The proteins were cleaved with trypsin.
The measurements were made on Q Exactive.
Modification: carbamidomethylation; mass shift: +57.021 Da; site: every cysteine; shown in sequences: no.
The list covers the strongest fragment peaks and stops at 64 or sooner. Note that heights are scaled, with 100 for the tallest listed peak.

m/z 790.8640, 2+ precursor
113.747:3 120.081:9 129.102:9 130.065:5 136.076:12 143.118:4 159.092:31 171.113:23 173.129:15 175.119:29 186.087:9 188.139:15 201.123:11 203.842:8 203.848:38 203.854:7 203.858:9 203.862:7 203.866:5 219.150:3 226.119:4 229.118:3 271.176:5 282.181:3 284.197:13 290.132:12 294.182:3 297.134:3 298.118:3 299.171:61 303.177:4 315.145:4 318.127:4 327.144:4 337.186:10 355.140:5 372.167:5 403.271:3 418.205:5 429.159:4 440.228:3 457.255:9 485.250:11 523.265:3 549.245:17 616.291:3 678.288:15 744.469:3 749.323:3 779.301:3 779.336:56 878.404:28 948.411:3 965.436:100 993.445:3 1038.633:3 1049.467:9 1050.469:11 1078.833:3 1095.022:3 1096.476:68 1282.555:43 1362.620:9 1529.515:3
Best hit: LGQWMSVTEMNER
Posterior probability: 99%
Other contenders: none close
PTMs: none
Calculated monoisotopic mass: 1579.7123 Da
Precursor mass error: +0.7 ppm
Matched intensity: 70%
Bond coverage: 10 of 12
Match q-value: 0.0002
Precursor neutral mass: 1579.713 Da
Assignments: a2 143.118, imm(W) 159.092, b2 171.113, int. VT-CO 173.129, y1 175.119, int. GQ 186.087, int. VT 201.123, a3 271.176, int. WM-CO 290.132, b3 299.171, int. QW 315.145, int. WM 318.127, int. GQW 372.167, y3 418.205, a4 457.255, b4 485.250, y4 549.245, b5 616.291, y5 678.288, y6 779.336, y7 878.404, y8-NH3 948.411, y8 965.436, y9 1096.476, y10 1282.555